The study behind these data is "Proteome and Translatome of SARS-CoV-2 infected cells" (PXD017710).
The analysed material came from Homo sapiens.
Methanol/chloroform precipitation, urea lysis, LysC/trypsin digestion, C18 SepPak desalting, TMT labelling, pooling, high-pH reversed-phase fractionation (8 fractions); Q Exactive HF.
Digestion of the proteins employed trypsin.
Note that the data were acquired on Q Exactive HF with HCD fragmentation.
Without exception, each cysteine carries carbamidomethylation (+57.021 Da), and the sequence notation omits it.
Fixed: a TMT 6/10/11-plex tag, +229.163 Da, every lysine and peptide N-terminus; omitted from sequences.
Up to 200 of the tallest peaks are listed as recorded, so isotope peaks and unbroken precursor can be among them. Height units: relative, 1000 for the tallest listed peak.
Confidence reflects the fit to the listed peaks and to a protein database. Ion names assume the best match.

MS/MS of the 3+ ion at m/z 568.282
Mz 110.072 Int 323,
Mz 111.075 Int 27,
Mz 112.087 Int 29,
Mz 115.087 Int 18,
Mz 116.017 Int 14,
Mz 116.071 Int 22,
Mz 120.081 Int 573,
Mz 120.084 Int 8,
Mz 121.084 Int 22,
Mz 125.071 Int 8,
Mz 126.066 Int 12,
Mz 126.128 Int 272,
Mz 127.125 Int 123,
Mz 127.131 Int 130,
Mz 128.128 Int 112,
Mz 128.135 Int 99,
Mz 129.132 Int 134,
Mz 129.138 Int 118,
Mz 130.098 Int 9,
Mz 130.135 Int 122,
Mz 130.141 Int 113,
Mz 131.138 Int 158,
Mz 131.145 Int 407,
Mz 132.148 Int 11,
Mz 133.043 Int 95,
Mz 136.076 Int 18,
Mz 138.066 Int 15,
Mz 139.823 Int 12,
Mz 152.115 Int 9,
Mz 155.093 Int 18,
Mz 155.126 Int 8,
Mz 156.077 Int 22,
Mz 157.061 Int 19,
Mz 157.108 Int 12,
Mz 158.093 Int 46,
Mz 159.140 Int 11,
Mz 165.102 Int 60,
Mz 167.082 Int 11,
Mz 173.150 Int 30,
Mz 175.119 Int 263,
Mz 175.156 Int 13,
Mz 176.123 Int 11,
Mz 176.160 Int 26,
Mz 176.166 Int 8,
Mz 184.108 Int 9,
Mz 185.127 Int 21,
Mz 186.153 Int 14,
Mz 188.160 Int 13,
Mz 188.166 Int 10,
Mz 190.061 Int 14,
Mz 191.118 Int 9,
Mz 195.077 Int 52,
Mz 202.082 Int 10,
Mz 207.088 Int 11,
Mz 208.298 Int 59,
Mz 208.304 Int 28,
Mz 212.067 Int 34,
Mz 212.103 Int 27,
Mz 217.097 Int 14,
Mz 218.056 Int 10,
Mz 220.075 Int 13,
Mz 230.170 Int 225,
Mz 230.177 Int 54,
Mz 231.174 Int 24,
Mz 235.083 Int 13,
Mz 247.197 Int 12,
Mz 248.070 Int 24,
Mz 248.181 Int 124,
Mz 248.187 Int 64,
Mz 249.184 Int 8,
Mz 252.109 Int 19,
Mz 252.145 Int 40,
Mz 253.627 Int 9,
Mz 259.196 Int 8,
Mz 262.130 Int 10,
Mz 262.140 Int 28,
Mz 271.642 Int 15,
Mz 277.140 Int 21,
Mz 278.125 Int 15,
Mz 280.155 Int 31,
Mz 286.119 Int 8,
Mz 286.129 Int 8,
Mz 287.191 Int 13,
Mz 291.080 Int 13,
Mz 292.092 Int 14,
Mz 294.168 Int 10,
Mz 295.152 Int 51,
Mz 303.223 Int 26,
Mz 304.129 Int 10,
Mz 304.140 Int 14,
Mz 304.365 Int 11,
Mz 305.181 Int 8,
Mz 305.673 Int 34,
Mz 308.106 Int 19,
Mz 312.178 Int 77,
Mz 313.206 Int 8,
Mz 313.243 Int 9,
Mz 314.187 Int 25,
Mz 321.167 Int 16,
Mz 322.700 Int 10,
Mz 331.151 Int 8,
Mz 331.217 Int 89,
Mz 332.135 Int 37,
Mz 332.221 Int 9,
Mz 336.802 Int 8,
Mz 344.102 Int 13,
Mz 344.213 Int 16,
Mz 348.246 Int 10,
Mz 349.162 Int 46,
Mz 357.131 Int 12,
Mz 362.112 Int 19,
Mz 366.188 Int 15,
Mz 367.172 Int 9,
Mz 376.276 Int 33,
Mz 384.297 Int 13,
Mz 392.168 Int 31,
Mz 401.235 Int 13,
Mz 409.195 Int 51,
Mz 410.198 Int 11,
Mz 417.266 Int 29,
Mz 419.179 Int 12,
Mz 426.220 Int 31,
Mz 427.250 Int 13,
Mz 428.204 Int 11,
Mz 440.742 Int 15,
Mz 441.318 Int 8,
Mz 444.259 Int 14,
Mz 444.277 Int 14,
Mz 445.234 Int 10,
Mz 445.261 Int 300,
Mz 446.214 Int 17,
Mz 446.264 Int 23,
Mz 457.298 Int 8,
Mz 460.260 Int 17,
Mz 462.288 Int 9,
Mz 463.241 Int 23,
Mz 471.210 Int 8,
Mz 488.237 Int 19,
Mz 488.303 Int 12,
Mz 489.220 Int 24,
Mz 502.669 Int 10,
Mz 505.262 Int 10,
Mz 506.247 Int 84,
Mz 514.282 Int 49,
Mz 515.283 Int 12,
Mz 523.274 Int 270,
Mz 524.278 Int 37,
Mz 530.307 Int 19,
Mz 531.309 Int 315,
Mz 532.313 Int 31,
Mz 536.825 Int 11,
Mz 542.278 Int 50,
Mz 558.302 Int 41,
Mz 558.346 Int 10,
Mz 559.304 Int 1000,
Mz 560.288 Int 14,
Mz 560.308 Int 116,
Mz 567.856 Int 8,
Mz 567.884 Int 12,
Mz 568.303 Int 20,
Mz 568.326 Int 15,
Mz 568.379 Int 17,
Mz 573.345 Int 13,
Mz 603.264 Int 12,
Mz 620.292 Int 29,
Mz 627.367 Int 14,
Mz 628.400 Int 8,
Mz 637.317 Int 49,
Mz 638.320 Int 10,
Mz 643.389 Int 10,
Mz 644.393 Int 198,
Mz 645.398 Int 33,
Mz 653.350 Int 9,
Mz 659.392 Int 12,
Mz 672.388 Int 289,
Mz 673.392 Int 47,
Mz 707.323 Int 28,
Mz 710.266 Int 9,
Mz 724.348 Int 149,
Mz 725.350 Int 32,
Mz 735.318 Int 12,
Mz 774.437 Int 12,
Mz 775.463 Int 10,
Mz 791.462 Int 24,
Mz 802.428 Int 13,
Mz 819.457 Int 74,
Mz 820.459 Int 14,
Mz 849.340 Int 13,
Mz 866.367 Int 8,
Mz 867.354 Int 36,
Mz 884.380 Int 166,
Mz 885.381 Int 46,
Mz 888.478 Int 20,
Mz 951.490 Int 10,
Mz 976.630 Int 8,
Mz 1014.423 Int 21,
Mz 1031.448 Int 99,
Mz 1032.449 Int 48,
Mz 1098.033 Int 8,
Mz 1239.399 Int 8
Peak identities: b3 = 559.304; imm(F) = 120.081; reporter = 131.145; imm(H) = 110.072; a3 = 531.309; b2 = 445.261; b4 = 672.388; reporter = 126.128; y4 = 523.274; y1 = 175.119; whole tag = 230.170; a4 = 644.393; y7 = 884.380; reporter = 131.138; y6 = 724.348; reporter = 129.132; reporter = 127.131; reporter = 127.125; reporter = 130.135; reporter = 129.138; b3 M+1 = 560.308; reporter = 130.141; reporter = 128.128; reporter = 128.135; y8 = 1031.448; imm(C(cam)) = 133.043; b1 = 331.217; y4-17 = 506.247; y2 = 312.178; b5 = 819.457; y2-17 = 295.152; y3-17 = 409.195; b3-17 = 542.278; y5 = 637.317; y8 M+1 = 1032.449; b4 M+1 = 673.392; y7 M+1 = 885.381; internal PNH = 349.162; y1-17 = 158.093; y4 M+1 = 524.278; y7-17 = 867.354; a4 M+1 = 645.398; y6 M+1 = 725.350; y3 = 426.220; a3 M+1 = 532.313; a2 = 417.266; imm(R-17) = 112.087; y5-17 = 620.292; y6-17 = 707.323; y4^2+ = 262.140; internal NP = 212.103; imm(H) M+1 = 111.075; a1 = 303.223; a5 = 791.462; internal CS = 248.070; whole tag M+1 = 231.174; b2 M+1 = 446.264; imm(F) M+1 = 121.084; y8-17 = 1014.423; internal FC = 308.106; internal CSN = 362.112; internal NH = 252.109; b5 M+1 = 820.459; internal CSN-18 = 344.102; b5-17 = 802.428; internal CS-28 = 220.075; b2-18 = 427.250; y1-18 = 157.108; y1 M+1 = 176.123; reporter M+1 = 132.148; y3-17 M+1 = 410.198; y2-18 = 294.168; y5 M+1 = 638.320; internal SN = 202.082; y4-18 = 505.262; y4-17^2+ = 253.627; internal NP-28 = 184.108; b1 M+1 = 332.221; y7-18 = 866.367
Proposed peptide: TNNIFCSNPNHR
Estimated confidence: 0.99
Next best: n/a
Mods: only the fixed ones
Elemental formula: C68[13C]4H112N23[15N]O22S
Backbone bonds with an ion: 11 of 11
Protein match: Protein PML (PML, P29590)
Species: Homo sapiens
Observed mass: 1701.824 Da